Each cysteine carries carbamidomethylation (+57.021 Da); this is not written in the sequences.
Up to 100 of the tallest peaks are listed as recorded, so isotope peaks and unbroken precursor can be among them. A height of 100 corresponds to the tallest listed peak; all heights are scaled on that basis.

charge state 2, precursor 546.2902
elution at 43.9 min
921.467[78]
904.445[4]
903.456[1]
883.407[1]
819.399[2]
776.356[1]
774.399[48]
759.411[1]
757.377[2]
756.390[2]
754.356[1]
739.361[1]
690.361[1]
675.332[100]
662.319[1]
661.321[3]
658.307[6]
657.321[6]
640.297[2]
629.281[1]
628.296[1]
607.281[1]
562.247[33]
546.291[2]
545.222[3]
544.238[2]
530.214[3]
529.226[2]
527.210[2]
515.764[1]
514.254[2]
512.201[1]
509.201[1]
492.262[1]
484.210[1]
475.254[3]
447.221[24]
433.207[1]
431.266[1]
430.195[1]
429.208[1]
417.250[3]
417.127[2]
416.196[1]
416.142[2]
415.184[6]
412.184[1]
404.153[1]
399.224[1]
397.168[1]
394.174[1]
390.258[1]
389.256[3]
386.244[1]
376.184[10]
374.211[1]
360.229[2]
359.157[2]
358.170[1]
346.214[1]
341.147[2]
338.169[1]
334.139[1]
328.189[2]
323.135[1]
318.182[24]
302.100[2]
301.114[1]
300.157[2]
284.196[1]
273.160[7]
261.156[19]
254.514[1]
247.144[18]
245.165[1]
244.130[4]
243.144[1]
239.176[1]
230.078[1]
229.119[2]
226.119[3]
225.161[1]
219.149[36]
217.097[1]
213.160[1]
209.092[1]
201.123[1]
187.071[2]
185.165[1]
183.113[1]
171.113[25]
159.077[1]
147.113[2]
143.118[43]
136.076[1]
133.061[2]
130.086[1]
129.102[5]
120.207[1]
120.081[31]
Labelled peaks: 147.113 = y1 +K | 261.156 = y2 +N | 376.184 = y3 +D | 447.221 = y4 +A | 562.247 = y5 +D | 675.332 = y6 +L | 338.169 = y6 2+ | 774.399 = y7 +V | 921.467 = y8 +F | 171.113 = b2 +AV | 318.182 = b3 +F | 417.250 = b4 +V | 129.102 = y1-H2O | 130.086 = y1-NH3 | 243.144 = y2-H2O | 244.130 = y2-NH3 | 358.170 = y3-H2O | 359.157 = y3-NH3 | 429.208 = y4-H2O | 430.195 = y4-NH3 | 544.238 = y5-H2O | 657.321 = y6-H2O | 658.307 = y6-NH3 | 756.390 = y7-H2O | 757.377 = y7-NH3 | 903.456 = y8-H2O | 904.445 = y8-NH3 | 143.118 = a2 | 389.256 = a4 | 546.291 = prec 2+ | 159.077 = DA-CO internal | 185.165 = VL-CO internal | 187.071 = DA internal | 201.123 = LD-CO internal | 213.160 = VL internal | 219.149 = VF-CO internal | 229.119 = LD internal | 230.078 = DN internal | 247.144 = VF internal | 300.157 = LDA internal | 301.114 = ADN internal | 302.100 = DAD internal | 328.189 = VLD internal | 346.214 = VFV internal | 360.229 = FVL internal | 399.224 = VLDA internal | 415.184 = LDAD internal | 416.142 = DADN internal | 475.254 = FVLD internal | 120.081 = F immonium | 390.258 = a4 isotope
Likeliest peptide: AVFVLDADNK (0.99)
Molecular formula: C49H78N12O16
Error: -0.0 ppm
Backbone bonds with an ion: 8 of 9

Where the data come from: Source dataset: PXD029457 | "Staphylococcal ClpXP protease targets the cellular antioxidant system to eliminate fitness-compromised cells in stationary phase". Taxonomy: Staphylococcus aureus. 100 µg protein reduced (DTT), alkylated (iodoacetamide), trypsin digested, C18 cleaned; 500 ng on 50 cm PepMap C18 nanoLC, 155 min gradient; Orbitrap Fusion Lumos DDA, HCD, MS1 120k, MS2 30k. Protease for the digest: trypsin. Data were collected on Orbitrap Fusion Lumos.